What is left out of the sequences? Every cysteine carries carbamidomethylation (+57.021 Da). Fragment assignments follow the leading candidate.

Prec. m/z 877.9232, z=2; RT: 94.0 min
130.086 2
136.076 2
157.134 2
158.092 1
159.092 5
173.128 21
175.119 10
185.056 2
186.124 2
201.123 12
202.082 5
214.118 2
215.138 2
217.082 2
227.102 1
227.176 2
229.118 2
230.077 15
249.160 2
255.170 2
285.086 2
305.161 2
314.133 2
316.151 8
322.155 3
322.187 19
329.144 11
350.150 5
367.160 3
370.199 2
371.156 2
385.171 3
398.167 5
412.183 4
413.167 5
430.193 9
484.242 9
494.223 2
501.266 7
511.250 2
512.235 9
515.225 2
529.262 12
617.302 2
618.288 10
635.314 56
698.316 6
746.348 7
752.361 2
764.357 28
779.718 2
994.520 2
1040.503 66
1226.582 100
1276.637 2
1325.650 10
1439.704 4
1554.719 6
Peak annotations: y1+ +R = 175.119, y2+ +F = 322.187, y5+ +PSE = 635.314, y6+ +E = 764.357, y8+ +YI = 1040.503, y9+ +W = 1226.582, y10+ +V = 1325.650, y11+ +N = 1439.704, y12+ +D = 1554.719, b2+ +SI = 201.123, b3+ +D = 316.151, b4+ +N = 430.193, b5+ +V = 529.262, y1-NH3+ = 158.092, y2-NH3+ = 305.161, y5-H2O+ = 617.302, y5-NH3+ = 618.288, y6-H2O+ = 746.348, b4-H2O+ = 412.183, b4-NH3+ = 413.167, b5-H2O+ = 511.250, b5-NH3+ = 512.235, b6-NH3+ = 698.316, a2+ = 173.128, a5+ = 501.266, internal-NV-CO = 186.124, internal-DN-CO = 202.082, internal-NV = 214.118, internal-SE = 217.082, internal-EP = 227.102, internal-ID = 229.118, internal-DN = 230.077, internal-EPS = 314.133, internal-WY-CO = 322.155, internal-DNV = 329.144, internal-WY = 350.150, internal-DNVW = 515.225, imm Y = 136.076, imm W = 159.092
Best match: SIDNVWYIEPSEFR
How sure: near certain
Competing matches: -
Formula: C81H115N19O25
Bond coverage: 9 of 13
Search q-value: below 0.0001
From protein: starch synthase (KK1_017328, A0A151T6W8)
Location: 354-367
Species: Cajanus cajan
Observed mass: 1753.832 Da
Order not fixed by the main ion series: S1-I2, Y7-I8, P10-E12

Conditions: The sample is from Cajanus cajan. Protease: trypsin. Spectra were acquired on Q Exactive HF.